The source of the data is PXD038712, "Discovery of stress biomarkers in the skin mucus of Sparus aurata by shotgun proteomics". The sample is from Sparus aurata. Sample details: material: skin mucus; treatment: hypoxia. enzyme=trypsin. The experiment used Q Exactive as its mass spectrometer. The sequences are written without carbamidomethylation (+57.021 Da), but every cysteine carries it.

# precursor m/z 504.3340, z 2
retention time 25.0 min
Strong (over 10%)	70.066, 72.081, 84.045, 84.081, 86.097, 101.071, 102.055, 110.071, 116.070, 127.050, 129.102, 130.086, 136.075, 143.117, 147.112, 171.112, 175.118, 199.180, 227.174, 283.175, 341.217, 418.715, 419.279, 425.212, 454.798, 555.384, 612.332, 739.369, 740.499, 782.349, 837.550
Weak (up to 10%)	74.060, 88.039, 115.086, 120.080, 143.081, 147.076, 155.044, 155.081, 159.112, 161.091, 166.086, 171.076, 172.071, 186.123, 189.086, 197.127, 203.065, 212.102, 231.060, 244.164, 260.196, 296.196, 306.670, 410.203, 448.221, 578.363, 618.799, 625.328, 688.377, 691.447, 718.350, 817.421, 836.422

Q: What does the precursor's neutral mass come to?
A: With 1.00728 as the proton mass, (m/z − 1.00728) × 2 = 1006.653 Da.

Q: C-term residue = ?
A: It is lysine (K).

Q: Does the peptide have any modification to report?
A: No modification to report.

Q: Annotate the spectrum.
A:
ion	m/z
y1	147.11
y2	260.20
y5	555.38
y7	740.50
y8	837.55
y8^2+	419.28
y9^2+	454.80
b2	171.11
y1-H2O	129.10
y1-NH3	130.09
a2	143.12
PG internal	155.08
GK internal	186.12
PV internal	197.13
PGK internal	283.18
PVV internal	296.20
PGKPVV internal	578.36
immonium P	70.07
immonium V	72.08
immonium K-NH3	84.08
immonium L/I	86.10

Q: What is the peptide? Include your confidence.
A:
  VAPGKPVVLK (0.99)
Probably co-isolated: GNPNSLSYR/2 at m/z 504.25, with b2 172.07, y1 175.12, y3 425.21, y5 625.33, y6 739.37, y7 836.42